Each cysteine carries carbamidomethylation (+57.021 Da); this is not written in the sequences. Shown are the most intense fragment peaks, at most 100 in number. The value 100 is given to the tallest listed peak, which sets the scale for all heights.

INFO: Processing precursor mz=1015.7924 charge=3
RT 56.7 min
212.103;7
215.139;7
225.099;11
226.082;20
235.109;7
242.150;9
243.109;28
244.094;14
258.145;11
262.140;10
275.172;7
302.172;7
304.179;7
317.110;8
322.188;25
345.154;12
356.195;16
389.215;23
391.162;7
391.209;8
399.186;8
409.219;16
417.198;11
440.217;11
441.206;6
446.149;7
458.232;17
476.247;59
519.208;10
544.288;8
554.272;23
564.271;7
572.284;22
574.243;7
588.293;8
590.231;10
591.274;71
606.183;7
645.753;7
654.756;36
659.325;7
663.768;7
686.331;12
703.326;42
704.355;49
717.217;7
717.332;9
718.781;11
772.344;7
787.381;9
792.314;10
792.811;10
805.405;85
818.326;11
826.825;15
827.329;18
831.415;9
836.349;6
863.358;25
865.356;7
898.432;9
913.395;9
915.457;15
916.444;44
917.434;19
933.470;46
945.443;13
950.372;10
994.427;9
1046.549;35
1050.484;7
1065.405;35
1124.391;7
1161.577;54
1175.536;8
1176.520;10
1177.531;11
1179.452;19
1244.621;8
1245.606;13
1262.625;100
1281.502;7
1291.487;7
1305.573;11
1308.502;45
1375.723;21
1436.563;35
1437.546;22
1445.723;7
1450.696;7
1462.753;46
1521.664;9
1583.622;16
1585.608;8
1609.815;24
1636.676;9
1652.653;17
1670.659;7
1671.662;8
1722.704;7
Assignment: AIHSYMCSDNEQFSITDIQTLDSNQK - 99%
Modifications: only the fixed ones
Chemical formula: C127H197N35O48S2
Precursor mass error: +2.0 ppm
Matched intensity: 79%
Bond coverage: 22 of 25
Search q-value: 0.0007
Neutral mass: 3044.355 Da
Ion assignments: 215.139 = int IT | 225.099 = int HS | 226.082 = int NE-H2O | 235.109 = int FS | 242.150 = int IQ | 243.109 = int NQ | 244.094 = int NE | 258.145 = y2-NH3 | 275.172 = y2 | 302.172 = int SIT | 304.179 = b3-H2O | 317.110 = int SDN | 322.188 = b3 | 389.215 = y3 | 391.209 = b4-H2O | 409.219 = b4 | 417.198 = int SITD | 446.149 = int SDNE | 458.232 = y4-H2O | 476.247 = y4 | 544.288 = a5 | 554.272 = b5-H2O | 572.284 = b5 | 574.243 = y5-NH3 | 590.231 = b10(2+) | 591.274 = y5 | 645.753 = b11-H2O(2+) | 654.756 = b11(2+) | 703.326 = b6 | 704.355 = y6 | 718.781 = b12(2+) | 787.381 = y7-H2O | 792.314 = b13(2+) | 792.811 = b13(2+) M+1 | 805.405 = y7 | 826.825 = b14-H2O(2+) | 827.329 = b14-NH3(2+) | 863.358 = b7 | 915.457 = y8-H2O | 916.444 = y8-NH3 | 933.470 = y8 | 950.372 = b8 | 1046.549 = y9 | 1065.405 = b9 | 1161.577 = y10 | 1179.452 = b10 | 1244.621 = y11-H2O | 1245.606 = y11-NH3 | 1262.625 = y11 | 1291.487 = b11-NH3 | 1308.502 = b11 | 1375.723 = y12 | 1436.563 = b12 | 1445.723 = y13-NH3 | 1462.753 = y13 | 1583.622 = b13 | 1609.815 = y14 | 1652.653 = b14-H2O | 1670.659 = b14 | 1671.662 = b14 M+1

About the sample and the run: Enzyme: trypsin. Fragmentation type: HCD.